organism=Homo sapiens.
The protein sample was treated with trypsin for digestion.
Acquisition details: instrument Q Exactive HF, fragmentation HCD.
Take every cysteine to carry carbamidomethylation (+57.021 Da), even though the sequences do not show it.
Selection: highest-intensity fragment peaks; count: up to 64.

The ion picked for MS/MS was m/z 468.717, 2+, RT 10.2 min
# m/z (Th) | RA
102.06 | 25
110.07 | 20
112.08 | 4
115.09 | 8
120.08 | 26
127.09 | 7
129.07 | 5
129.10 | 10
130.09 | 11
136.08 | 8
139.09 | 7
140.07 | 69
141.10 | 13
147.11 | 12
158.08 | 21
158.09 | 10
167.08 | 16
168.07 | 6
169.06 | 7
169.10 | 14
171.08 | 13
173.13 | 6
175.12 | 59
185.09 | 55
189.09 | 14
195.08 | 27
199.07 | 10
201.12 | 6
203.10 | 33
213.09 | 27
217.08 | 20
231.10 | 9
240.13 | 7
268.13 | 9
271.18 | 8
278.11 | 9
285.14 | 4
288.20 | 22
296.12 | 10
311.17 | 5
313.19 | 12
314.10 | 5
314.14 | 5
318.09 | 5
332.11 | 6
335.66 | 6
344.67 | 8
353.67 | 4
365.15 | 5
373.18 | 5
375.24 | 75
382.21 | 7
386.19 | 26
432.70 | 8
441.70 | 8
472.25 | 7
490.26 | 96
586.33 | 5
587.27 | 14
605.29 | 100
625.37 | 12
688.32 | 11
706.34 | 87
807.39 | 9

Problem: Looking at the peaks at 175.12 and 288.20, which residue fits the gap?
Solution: Gap of 113.08 observed, consistent with residue mass 113.08 for leucine or isoleucine (L/I).

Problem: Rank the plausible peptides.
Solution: ETTDDSLR
P(correct): 99%

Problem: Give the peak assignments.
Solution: 102.06 (a1); 158.09 (y1-NH3); 173.13 (SL-CO internal); 175.12 (y1); 189.09 (TD-CO internal); 199.07 (TD-H2O internal); 201.12 (SL internal); 203.10 (a2); 213.09 (b2-H2O); 217.08 (TD internal); 231.10 (b2); 271.18 (y2-NH3); 288.20 (y2); 314.10 (TDD-H2O internal); 314.14 (b3-H2O); 318.09 (DDS internal); 332.11 (TDD internal); 344.67 (y6-H2O++); 353.67 (y6++); 375.24 (y3); 472.25 (y4-H2O); 490.26 (y4); 587.27 (y5-H2O); 605.29 (y5); 688.32 (y6-H2O); 706.34 (y6); 807.39 (y7)

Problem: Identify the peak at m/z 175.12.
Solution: The ion at m/z 175.12 is y1, corresponding to the last residue (R), charge 1+.

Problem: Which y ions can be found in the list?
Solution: y1, y2, y3, y4, y5, y6 and y7.